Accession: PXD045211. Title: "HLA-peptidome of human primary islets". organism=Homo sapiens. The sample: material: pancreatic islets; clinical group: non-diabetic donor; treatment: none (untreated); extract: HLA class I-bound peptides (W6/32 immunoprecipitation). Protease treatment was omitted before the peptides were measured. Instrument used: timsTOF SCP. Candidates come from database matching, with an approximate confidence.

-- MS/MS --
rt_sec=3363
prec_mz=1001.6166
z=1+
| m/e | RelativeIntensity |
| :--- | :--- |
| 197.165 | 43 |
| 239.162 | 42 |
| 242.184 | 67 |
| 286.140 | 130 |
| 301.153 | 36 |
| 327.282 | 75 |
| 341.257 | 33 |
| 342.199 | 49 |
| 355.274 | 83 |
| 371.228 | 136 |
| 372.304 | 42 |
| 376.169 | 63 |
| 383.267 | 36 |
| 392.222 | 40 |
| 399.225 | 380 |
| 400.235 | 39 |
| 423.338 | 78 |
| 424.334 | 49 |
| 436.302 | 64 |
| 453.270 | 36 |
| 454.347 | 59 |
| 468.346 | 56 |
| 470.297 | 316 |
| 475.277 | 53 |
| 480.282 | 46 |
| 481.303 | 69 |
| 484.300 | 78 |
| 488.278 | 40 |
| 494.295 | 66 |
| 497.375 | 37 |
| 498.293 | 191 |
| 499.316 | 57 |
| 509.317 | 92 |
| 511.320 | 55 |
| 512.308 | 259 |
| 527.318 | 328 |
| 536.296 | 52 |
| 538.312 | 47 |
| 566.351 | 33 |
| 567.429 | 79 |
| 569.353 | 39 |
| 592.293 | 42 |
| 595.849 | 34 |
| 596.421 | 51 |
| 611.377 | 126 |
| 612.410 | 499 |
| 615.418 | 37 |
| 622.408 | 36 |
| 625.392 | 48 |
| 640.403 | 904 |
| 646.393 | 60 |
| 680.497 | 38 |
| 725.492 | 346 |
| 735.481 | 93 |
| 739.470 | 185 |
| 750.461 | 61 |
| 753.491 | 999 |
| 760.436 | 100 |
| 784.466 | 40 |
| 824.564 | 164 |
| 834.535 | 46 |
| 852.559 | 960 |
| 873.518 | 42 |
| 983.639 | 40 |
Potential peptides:
* KIIDGLLVM (0.99)
Elemental formula: C46H84N10O12S | Explained intensity: 68% | Observed mass: 1000.609 Da | Order not fixed by the main ion series: none
Explained peaks:
760.436: y(7)
873.518: y(8)
242.184: b(2)
355.274: b(3)
470.297: b(4)
527.318: b(5)
640.403: b(6)
753.491: b(7)
852.559: b(8)
453.270: b(4)-NH3
509.317: b(5)-H2O
622.408: b(6)-H2O
735.481: b(7)-H2O
834.535: b(8)-H2O
327.282: a(3)
612.410: a(6)
725.492: a(7)
824.564: a(8)
286.140: int. IDG
342.199: int. IID
383.267: int. GLLV
399.225: int. IIDG
400.235: int. IIDG iso1